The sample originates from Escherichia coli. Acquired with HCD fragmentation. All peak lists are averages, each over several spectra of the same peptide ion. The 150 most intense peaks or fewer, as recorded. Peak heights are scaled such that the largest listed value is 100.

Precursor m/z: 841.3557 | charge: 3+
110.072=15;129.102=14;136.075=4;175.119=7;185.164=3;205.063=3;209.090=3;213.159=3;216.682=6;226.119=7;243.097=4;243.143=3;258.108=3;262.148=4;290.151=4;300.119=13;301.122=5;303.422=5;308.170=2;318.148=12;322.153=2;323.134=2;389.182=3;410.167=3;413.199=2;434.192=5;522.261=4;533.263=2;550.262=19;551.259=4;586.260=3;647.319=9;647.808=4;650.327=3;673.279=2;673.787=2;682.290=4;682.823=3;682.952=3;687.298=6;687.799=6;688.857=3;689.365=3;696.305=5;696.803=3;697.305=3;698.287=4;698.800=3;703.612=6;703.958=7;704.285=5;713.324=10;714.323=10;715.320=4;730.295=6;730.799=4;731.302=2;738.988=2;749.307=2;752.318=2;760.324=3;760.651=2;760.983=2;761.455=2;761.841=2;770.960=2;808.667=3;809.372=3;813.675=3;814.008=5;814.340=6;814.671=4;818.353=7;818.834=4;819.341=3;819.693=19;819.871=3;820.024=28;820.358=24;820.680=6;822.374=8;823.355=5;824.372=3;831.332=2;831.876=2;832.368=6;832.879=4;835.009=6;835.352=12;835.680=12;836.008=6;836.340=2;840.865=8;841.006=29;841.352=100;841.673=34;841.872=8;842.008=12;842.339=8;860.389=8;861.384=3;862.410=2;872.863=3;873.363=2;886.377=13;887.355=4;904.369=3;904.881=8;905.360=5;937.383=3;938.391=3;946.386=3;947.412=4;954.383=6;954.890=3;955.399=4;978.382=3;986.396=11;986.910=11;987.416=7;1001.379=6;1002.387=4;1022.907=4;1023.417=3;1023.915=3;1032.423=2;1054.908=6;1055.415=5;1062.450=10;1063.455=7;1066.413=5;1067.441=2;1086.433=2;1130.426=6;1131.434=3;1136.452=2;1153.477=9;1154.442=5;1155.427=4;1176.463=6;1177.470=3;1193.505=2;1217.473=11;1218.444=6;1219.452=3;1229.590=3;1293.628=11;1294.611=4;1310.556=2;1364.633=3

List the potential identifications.
VDGLHY[Nitrosyl]FSDNKSEDGDQTYM[Oxidation]R 0.99

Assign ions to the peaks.
p^3+ (841.352), p^3+ 13C (841.673), p-64^3+ (820.024), p-64^3+ 13C (820.358), H immonium (110.072), y7 (886.377), p^3+ 13C2 (842.008), p-18^3+ (835.352), p-18^3+ 13C (835.680), y10 (1217.473), b6 (714.323), y10-64 (1153.477), b16^2+ (904.881), y7-64 (822.374), p^3+ 13C3 (842.339), y1 (175.119), y12^2+ (730.295), b12-18^2+ (687.799), p-64^3+ 13C2 (820.680), y9 (1130.426), p-18^3+ 13C2 (836.008), y8 (1001.379), b6-18 (696.305), y19^2+ (1154.442), y8 13C (1002.387), Y immonium (136.075), b14^2+ (818.834), y12^2+ 13C (730.799), b6 13C (715.320), b5 (522.261), y9 13C (1131.434), b6-18 13C (697.305), y4 (586.260), y8-64 (937.383), b14^2+ 13C (819.341), y5-64 (650.327), y8-64 13C (938.391), y14^2+ (831.332), y12^2+ 13C2 (731.302), int(GLH) (308.170), y11^2+ 13C (673.787), y11^2+ (673.279), p-18^3+ 13C3 (836.340), b13-18^2+ (752.318), y2 (322.153)